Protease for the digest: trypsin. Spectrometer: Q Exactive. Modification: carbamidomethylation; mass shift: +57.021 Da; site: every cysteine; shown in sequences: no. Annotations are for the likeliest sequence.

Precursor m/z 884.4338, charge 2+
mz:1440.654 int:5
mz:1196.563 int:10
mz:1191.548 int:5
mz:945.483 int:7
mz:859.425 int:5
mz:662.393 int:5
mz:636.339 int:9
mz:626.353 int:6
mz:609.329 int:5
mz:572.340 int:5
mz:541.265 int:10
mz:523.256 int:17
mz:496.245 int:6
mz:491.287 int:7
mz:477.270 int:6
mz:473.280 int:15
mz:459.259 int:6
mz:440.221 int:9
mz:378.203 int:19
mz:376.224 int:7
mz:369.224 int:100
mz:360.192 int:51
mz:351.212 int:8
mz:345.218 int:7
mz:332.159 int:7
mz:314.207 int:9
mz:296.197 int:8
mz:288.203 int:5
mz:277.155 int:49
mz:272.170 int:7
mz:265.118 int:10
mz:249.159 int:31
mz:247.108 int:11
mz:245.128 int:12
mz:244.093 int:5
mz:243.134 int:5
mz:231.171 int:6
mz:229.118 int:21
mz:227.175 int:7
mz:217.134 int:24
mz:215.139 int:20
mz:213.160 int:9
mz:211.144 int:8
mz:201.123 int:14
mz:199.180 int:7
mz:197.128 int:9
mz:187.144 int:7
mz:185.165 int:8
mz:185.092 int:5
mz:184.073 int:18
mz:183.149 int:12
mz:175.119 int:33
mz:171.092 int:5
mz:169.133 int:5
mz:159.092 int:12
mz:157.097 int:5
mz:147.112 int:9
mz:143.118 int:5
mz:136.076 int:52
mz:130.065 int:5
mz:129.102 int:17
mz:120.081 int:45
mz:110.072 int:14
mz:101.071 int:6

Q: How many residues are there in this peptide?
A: Residue count: 15.

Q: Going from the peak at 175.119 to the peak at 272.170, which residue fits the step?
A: The gap comes to 97.051. The residue that fits is proline (P), residue mass 97.053.

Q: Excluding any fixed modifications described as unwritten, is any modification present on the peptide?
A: The answer is no.

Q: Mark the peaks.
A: Imm-F (120.08); Imm-Y (136.08); y1 (175.12); a2 (201.12); b2 (229.12); y2 (272.17); PFS internal (332.16); y3-H2O (351.21); y3 (369.22); y7 (859.43); y10 (1196.56); y12 (1440.65)

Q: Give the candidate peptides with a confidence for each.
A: {"IDVPFSSYFDLDPPR": "high, 99%"}

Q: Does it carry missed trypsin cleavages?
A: None.

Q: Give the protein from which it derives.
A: RNA helicase (NCU02685, Q7SH44), residues 1197 to 1211.

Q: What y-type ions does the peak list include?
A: y1, y2, y3, y7, y10 and y12.